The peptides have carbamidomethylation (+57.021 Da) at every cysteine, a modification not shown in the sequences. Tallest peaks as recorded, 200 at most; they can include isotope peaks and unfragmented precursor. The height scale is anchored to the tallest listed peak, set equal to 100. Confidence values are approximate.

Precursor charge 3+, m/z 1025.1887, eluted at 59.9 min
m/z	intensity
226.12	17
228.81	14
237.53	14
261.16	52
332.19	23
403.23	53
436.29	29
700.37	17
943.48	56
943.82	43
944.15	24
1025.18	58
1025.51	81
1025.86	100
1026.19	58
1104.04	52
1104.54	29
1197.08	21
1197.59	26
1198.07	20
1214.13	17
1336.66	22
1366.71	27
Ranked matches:
* SASPPIKWPDFYGIDMPEREQLLAANK	low
Precursor neutral mass: 3072.544 Da
Labelled peaks:
1025.86: p^3 iso2
1025.51: p^3 iso1
1025.18: p^3
1026.19: p^3 iso3
943.48: y24^3
403.23: y4
1104.04: y19^2
261.16: y2
943.82: y24^3 iso1
1104.54: y19^2 iso1
436.29: int. PPIK
1197.59: y20^2 iso1
944.15: y24^3 iso2
332.19: y3
1197.08: y20^2
700.37: y12^2

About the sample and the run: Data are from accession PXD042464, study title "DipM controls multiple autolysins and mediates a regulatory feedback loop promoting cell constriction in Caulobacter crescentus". Biological source: Caulobacter vibrioides. Conditions of this sample: strain: NA1000 derivative; material: cells; extract: anti-FLAG co-immunoprecipitation after formaldehyde crosslinking. Proteins were cut into peptides with trypsin. Mass spectrometer: Q Exactive Plus. Fragmentation method: HCD.